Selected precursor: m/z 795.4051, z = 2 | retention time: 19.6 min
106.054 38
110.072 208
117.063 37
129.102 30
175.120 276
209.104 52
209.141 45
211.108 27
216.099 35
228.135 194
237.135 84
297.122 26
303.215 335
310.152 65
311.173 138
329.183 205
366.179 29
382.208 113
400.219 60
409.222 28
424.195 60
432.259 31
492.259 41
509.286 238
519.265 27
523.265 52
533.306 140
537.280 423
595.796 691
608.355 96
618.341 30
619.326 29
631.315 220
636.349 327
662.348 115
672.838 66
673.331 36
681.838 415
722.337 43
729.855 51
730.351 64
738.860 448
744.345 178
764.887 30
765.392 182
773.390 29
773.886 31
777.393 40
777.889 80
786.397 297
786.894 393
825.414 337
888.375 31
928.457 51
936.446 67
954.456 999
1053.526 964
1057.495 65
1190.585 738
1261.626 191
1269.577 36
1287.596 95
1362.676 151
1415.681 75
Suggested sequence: INTAHVEYETEKR (prob. 99%)
Mods: none
Theoretical neutral mass: 1588.7845 Da
Error: +7.0 ppm
Share of listed intensity explained: 94%
Bond coverage: 12 of 12
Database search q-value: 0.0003
Peptide ends: one end was not made by the enzyme
Order taken from the database: none
Fragment assignments:
954.456 → y7
1053.526 → y8
1190.585 → y9
595.796 → y9^2
738.860 → y12^2
537.280 → b5
681.838 → y11^2
786.894 → prec-NH3^2
825.414 → y6
303.215 → y2
636.349 → b6
786.397 → prec-H2O^2
175.120 → y1
509.286 → a5
631.315 → y10^2
110.072 → imm(H)
329.183 → b3
228.135 → b2
1261.626 → y10
765.392 → b7
1362.676 → y11
533.306 → y4
311.173 → b3-H2O
662.348 → y5
382.208 → b4-H2O
608.355 → a6
1287.596 → b11
237.135 → HV internal
1415.681 → b12
936.446 → y7-H2O
672.838 → y11-H2O^2
1057.495 → b9
310.152 → TAH internal
730.351 → y12-NH3^2
400.219 → b4
424.195 → NTAH internal
209.104 → AH internal
729.855 → y12-H2O^2
928.457 → b8
209.141 → HV-CO internal
1269.577 → b11-H2O
673.331 → y11-NH3^2
216.099 → NT internal
432.259 → y3
618.341 → b6-H2O
366.179 → HVE internal
619.326 → b6-NH3
409.222 → TAHV internal
519.265 → b5-H2O
211.108 → b2-NH3

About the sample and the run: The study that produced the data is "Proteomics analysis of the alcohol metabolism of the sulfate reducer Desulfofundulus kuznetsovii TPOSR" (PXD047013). Organism: Desulfofundulus sp. TPOSR. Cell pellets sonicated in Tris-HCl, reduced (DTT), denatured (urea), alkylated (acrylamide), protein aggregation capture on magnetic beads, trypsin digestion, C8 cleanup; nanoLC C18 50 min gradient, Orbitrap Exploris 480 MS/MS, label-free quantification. The sample: strain: TPOSR (DSM 110707); genome: GCF_011393055.1; material: cells; treatment: lactate (20 mM) as electron donor; time: mid-exponential phase. The peptides come from proteins digested with trypsin. Spectra from Orbitrap Exploris 480, fragmentation method HCD.